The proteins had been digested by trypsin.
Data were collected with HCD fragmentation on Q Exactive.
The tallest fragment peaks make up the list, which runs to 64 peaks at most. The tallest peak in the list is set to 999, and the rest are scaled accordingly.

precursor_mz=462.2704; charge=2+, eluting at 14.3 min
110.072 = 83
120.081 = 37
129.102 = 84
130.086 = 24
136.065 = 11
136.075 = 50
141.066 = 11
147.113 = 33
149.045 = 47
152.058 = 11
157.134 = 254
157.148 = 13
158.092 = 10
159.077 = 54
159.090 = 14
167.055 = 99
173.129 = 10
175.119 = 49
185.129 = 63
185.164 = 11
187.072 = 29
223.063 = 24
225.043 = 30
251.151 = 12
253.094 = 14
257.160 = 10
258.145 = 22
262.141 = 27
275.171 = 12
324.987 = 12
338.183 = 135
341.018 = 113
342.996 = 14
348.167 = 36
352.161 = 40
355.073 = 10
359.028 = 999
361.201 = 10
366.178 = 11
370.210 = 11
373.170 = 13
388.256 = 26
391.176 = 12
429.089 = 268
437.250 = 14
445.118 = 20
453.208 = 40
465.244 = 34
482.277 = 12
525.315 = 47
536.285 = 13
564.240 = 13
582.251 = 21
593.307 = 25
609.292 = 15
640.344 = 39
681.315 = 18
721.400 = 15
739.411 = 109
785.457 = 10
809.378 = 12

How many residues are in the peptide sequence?
The peptide has 8 residues.

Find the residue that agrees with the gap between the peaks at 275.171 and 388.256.
With a residue mass of 113.084, leucine or isoleucine (L/I) matches the gap of 113.085.

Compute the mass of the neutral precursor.
The value is 922.526 Da, the product of (m/z − 1.00728) and 2.

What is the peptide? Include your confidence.
AIVDHLQK (99%)

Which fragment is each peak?
147.113 y1, 275.171 y2, 388.256 y3, 525.315 y4, 640.344 y5, 739.411 y6, 370.210 y6++, 185.129 b2, 536.285 b5, 129.102 y1-H2O, 130.086 y1-NH3, 257.160 y2-H2O, 258.145 y2-NH3, 721.400 y6-H2O, 361.201 y6-H2O++, 157.134 a2, 352.161 internal-VDH, 366.178 internal-DHL, 465.244 internal-IVDH, 110.072 immonium H